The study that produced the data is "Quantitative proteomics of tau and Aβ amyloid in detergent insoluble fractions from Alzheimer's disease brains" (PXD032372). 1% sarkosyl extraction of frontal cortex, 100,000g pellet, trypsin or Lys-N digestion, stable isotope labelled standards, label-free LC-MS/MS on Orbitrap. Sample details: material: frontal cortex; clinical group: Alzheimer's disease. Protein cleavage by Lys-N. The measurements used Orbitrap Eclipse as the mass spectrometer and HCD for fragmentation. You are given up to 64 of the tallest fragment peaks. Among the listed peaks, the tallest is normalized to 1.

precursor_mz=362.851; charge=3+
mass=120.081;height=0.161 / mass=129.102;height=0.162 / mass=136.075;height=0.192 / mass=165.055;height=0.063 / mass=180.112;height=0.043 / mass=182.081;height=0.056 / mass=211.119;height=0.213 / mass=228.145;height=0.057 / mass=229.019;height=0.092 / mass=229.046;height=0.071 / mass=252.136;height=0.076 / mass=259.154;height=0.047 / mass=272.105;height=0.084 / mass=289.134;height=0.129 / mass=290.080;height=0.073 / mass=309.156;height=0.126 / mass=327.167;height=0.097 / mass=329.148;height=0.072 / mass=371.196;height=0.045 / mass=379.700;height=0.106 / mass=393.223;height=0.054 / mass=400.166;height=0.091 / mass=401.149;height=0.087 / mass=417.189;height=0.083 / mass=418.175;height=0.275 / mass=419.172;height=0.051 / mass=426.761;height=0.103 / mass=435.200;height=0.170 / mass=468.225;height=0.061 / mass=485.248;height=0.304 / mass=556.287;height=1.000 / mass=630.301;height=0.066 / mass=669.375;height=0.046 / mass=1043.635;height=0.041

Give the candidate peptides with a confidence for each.
KC[Carbamidomethyl]EIARFY
Confidence in the match: secure

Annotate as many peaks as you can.
120.081 -> imm(F); 136.075 -> imm(Y); 182.081 -> y1+; 228.145 -> AR internal; 272.105 -> b2-NH3+; 289.134 -> b2+; 290.080 -> C[Carbamidomethyl]E internal; 329.148 -> y2+; 371.196 -> b6-NH3++; 379.700 -> b6++; 400.166 -> b3-H2O+; 401.149 -> b3-NH3+; 418.175 -> b3+; 468.225 -> y3-NH3+; 485.248 -> y3+; 556.287 -> y4+; 669.375 -> y5+

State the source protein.
Coronin-1A (CORO1A, P31146), residues 331 to 338 (not unique: other genes encoding it, 2).

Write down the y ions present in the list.
y1, y2, y3, y4 and y5.

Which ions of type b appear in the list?
b2, b3 and b6.

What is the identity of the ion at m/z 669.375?
m/z 669.375 represents y5+, namely the last 5 residues (IARFY), charge 1+.